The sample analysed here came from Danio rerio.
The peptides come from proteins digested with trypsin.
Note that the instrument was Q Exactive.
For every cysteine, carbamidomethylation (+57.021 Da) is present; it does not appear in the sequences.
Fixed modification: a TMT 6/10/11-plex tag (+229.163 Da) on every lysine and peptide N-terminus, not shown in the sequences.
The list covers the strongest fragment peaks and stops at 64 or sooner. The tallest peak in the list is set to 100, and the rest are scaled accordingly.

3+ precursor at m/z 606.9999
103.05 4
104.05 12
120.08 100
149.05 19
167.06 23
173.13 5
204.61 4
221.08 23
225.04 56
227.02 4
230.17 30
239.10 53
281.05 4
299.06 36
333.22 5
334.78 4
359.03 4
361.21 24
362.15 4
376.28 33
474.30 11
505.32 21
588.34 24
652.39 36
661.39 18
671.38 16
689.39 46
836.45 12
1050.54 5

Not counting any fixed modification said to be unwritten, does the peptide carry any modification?
No reportable modification.

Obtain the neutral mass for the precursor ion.
It is 1817.978 Da, since (m/z − 1.00728) × 3 gives that value.

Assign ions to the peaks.
104.05: M immonium, 120.08: F immonium, 230.17: cleaved tag, 333.22: a1+, 361.21: b1+, 376.28: y1+, 474.30: b2+, 505.32: y2+, 588.34: b3+, 652.39: y3+, 661.39: a4+, 671.38: b4-H2O+, 689.39: b4+, 836.45: b5+, 1050.54: b7-H2O+

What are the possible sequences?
{"MINTFMTVFEK": "99%"}

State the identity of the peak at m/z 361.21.
The ion b1+ accounts for m/z 361.21: the first residue (M), charge 1+.

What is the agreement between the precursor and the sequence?
The calculated m/z equals 607.0015; accordingly, the error equals -2.6 ppm.

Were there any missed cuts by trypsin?
No, none.

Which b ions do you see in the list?
b1, b2, b3, b4 and b5.